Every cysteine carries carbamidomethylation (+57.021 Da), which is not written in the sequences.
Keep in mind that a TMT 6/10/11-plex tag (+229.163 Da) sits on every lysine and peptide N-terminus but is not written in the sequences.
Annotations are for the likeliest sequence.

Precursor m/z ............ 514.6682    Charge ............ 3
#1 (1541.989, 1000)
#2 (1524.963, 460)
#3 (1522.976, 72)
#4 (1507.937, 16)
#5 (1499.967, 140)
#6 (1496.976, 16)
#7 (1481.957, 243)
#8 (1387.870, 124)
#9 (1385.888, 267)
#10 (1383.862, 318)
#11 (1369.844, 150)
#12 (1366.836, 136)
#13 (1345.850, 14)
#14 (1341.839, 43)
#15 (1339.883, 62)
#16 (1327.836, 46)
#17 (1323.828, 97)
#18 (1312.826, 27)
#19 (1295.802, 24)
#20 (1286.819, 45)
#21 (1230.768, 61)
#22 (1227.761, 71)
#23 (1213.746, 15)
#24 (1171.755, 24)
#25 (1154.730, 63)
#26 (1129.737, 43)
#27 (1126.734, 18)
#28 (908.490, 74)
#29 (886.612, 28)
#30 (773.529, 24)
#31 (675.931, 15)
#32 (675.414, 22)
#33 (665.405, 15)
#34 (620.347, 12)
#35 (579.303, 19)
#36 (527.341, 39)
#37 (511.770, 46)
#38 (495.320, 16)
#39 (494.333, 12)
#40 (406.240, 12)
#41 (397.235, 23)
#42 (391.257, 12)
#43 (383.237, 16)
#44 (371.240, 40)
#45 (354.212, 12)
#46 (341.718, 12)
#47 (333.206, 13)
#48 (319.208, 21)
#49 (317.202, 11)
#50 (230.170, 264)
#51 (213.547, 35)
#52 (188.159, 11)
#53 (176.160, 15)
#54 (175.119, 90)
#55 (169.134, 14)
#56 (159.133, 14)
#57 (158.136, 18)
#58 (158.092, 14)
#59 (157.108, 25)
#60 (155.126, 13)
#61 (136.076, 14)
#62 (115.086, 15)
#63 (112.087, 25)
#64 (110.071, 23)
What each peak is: 175.119 -> y1; 371.240 -> y3; 527.341 -> y4; 1126.734 -> y7; 317.202 -> b1; 773.529 -> b3; 886.612 -> b4; 1171.755 -> b6; 157.108 -> y1-18; 158.092 -> y1-17; 354.212 -> y3-17; 1154.730 -> b6-17; 675.931 -> b8-17(2+); 1541.989 -> precursor; 112.087 -> imm R-17; 230.170 -> cleaved tag
Shortlist:
1. SVKLERPVR	90%
PTMs: only the fixed ones | Formula: C63[13C]8H126N18[15N]2O17 | Precursor mass error: +0.6 ppm | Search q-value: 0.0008 | Protein: Protein S100-A14 (S100A14, Q9HCY8) | Position in protein: 94-102 | Neutral mass: 1540.983 Da | Order taken from the database: P7-V8

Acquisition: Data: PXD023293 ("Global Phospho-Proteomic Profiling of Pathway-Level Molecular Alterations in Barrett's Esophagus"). The specimen is from Homo sapiens. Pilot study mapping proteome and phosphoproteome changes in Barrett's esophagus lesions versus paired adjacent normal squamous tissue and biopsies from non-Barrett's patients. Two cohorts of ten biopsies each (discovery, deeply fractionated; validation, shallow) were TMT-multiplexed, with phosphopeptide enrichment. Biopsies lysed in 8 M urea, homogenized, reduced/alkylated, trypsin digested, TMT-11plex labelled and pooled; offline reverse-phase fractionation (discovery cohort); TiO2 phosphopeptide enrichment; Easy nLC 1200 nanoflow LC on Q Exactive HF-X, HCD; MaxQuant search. Conditions of this sample: material: esophageal biopsy; multiplexed: Barrett's esophagus, paired adjacent normal and non-Barrett's control biopsies. Protein cleavage by trypsin. MS/MS acquired on Q Exactive HF-X. These are deconvoluted peaks, so an ion of higher charge, the precursor included, can appear at its 1+ m/z.